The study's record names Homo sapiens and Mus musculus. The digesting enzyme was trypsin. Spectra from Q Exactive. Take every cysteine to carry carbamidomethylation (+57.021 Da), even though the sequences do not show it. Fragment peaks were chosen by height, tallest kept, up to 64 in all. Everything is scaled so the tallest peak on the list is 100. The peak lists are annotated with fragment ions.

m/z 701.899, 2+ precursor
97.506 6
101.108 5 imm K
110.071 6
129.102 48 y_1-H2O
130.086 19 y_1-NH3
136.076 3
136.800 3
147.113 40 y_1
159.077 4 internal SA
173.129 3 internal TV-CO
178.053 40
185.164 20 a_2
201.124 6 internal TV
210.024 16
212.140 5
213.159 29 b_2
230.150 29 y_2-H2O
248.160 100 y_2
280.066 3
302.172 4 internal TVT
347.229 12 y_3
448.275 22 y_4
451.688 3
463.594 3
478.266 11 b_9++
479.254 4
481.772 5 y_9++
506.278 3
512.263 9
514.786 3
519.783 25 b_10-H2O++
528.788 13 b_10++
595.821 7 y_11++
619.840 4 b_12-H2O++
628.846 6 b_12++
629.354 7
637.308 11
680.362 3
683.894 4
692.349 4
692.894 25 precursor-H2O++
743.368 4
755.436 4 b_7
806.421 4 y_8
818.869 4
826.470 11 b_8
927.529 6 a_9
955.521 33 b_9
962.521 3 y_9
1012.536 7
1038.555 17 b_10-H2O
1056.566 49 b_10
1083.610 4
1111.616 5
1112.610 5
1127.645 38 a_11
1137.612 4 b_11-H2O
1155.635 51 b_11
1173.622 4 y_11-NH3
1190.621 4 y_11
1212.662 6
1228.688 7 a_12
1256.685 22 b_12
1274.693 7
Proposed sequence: VLVERSAAETVTK
Assignment confidence: very strong
Formula: C60H107N17O21
Share of listed intensity explained: 80%
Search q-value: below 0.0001
Measured neutral mass: 1401.783 Da
Order not fixed by the main ion series: V1-L2, V3-E4, S6-A7